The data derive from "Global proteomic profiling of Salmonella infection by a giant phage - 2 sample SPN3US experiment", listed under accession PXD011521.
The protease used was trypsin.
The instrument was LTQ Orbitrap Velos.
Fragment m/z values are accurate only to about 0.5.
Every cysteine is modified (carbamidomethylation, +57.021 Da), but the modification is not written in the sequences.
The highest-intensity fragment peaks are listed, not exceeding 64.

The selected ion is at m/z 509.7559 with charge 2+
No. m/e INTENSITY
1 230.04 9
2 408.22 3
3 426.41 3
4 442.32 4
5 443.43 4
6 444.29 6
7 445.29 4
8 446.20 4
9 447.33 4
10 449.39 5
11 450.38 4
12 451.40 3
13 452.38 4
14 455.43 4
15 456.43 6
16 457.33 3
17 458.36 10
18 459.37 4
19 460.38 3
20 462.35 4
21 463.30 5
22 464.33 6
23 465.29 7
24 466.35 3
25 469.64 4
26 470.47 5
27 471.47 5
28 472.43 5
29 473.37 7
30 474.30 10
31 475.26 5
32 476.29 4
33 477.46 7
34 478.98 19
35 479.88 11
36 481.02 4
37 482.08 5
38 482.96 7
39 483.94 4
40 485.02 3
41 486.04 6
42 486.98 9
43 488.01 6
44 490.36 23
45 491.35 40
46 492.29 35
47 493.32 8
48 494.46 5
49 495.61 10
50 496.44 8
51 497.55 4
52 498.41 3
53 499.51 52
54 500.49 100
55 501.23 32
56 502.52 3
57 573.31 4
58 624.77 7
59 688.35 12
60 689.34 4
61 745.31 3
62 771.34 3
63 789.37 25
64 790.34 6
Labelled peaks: 230.04: b2; 446.20: b4; 474.30: y4; 500.49: precursor-H2O(2+); 573.31: y5; 688.35: y6; 689.34: y6 13C; 789.37: y7; 790.34: y7 13C
Peptide candidates:
1. NDTDVEVVK, probability 0.95
PTMs: none; Cleavages seen: 4 of 8; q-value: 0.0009; Precursor neutral mass: 1017.497 Da